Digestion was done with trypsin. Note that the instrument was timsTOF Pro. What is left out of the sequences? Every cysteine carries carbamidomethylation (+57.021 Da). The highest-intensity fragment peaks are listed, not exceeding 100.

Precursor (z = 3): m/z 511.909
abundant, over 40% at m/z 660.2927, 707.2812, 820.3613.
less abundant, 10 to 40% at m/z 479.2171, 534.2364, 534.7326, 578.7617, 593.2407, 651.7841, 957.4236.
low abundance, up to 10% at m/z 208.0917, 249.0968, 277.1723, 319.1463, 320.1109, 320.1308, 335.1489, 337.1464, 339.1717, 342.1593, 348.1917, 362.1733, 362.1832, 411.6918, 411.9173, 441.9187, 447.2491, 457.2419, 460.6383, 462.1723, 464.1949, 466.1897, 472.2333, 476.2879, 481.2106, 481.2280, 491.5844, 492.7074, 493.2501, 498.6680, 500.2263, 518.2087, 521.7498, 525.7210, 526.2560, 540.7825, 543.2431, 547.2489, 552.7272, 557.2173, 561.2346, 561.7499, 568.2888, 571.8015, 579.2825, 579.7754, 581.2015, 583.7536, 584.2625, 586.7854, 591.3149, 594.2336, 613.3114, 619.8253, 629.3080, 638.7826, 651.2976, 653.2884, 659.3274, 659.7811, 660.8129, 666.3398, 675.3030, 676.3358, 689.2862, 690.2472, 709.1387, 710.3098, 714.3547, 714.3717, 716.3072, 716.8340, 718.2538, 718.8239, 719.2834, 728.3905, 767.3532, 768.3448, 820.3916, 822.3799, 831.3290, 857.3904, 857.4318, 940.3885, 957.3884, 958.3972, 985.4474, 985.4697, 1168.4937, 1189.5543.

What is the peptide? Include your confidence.
TIYAQHLNEECR
How sure: secure

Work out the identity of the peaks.
335.1489 = y2, 464.1949 = y3, 593.2407 = y4, 707.2812 = y5, 820.3613 = y6, 957.4236 = y7, 479.2171 = y7^2, 543.2431 = y8^2, 578.7617 = y9^2, 660.2927 = y10^2, 716.8340 = y11^2, 714.3547 = b6, 690.2472 = y5-NH3, 940.3885 = y7-NH3, 534.2364 = y8-H2O^2, 534.7326 = y8-NH3^2, 651.2976 = y10-H2O^2, 651.7841 = y10-NH3^2, 348.1917 = internal IYA, 493.2501 = internal QHLN, 500.2263 = internal YAQH